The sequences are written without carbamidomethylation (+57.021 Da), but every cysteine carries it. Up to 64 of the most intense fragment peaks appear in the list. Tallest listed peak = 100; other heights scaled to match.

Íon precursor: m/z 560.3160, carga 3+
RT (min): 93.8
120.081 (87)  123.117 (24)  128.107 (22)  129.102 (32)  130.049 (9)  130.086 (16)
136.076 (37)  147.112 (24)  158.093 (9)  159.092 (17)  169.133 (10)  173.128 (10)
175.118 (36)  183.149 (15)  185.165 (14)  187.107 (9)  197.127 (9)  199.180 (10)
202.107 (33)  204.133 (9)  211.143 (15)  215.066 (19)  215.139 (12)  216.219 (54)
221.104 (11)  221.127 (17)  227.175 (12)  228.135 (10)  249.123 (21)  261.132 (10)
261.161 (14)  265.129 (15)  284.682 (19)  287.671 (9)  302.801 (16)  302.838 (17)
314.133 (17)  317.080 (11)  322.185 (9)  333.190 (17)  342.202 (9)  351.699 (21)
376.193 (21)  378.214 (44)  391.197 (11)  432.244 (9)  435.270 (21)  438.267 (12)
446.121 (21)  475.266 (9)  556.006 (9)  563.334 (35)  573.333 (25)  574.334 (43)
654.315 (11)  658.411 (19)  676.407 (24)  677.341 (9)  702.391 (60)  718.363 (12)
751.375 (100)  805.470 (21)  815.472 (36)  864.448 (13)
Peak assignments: y(1) = 147.112, y(2) = 333.190, y(5) = 654.315, y(6) = 751.375, y(6)^2+ = 376.193, y(7) = 864.448, b(2) = 265.129, b(3) = 378.214, b(4) = 475.266, b(5) = 574.334, b(5)^2+ = 287.671, b(6) = 702.391, b(6)^2+ = 351.699, b(7) = 815.472, y(1)-H2O = 129.102, y(1)-NH3 = 130.086, PV-CO internal = 169.133, LP-CO internal = 183.149, PV internal = 197.127, LL-CO internal = 199.180, LP internal = 211.143, LL internal = 227.175, VQ internal = 228.135, LPVQ internal = 438.267, F immonium = 120.081, W immonium = 159.092
Proposed sequence: [Delta:H(2)C(2)]-THLPVQLLPSSFWK, probable, 85%
PTMs: an acetaldehyde adduct on the N-terminus
Monoisotopic mass: 1677.9243 Da
Share of listed intensity explained: 49%
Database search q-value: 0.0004
Taxon: Mus musculus
Order not shown by the fragments: T1-H2, S10-F12

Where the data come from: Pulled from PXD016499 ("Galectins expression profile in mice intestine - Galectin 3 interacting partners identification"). Taxonomy: Mus musculus. The study asks whether glycolipid- and galectin-driven (GL-Lect) endocytosis operates in mouse intestinal enterocytes. Galectins in jejunum enterocyte lysates were enriched with lactose beads and identified by MS. His-tagged galectin-3 bound to jejunum (versus PBS alone) was pulled down with Ni-NTA to identify its binding partners. Conditions of this sample: strain: C57BL/6; material: jejunum enterocytes. Digestion enzyme: trypsin. Ions fragmented via HCD.